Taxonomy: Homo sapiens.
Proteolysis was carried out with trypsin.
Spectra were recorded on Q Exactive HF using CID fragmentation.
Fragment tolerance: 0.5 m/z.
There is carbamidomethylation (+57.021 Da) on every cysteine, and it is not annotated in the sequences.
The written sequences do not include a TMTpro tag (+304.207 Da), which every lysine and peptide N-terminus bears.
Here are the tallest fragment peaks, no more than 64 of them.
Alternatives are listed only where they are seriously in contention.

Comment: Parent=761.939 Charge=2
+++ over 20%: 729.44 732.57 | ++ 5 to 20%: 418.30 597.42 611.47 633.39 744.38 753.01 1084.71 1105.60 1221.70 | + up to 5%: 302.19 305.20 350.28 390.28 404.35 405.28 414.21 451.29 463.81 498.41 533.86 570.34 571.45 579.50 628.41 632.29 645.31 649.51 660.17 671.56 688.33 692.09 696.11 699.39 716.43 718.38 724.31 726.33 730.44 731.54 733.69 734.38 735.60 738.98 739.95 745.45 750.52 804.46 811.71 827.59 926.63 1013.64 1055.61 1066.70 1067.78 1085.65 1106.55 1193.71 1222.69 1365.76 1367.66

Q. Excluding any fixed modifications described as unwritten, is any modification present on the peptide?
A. No, none to report.

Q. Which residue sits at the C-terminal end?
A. W (tryptophan).

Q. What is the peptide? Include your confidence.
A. LPLAQVSAHPW
Confidence in the match: 99%

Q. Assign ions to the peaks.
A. 302.19 -> y2, 418.30 -> b1, 597.42 -> y5, 611.47 -> b9++ or b3-NH3, 628.41 -> b3, 671.56 -> a4, 699.39 -> b4, 753.01 -> p-H2O++, 827.59 -> b5, 926.63 -> b6, 1013.64 -> b7, 1066.70 -> b8-H2O, 1067.78 -> b8-H2O iso1, 1084.71 -> b8, 1085.65 -> b8 iso1, 1105.60 -> y10, 1106.55 -> y10 iso1, 1221.70 -> b9, 1222.69 -> b9 iso1

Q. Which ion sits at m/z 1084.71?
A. The annotation at m/z 1084.71 is b8, which stands for the first 8 residues (LPLAQVSA), charge 1+.

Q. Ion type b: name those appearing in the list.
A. b1, b3, b4, b5, b6, b7, b8 and b9.

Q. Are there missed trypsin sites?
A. Zero.

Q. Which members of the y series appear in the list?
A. y2, y5 and y10.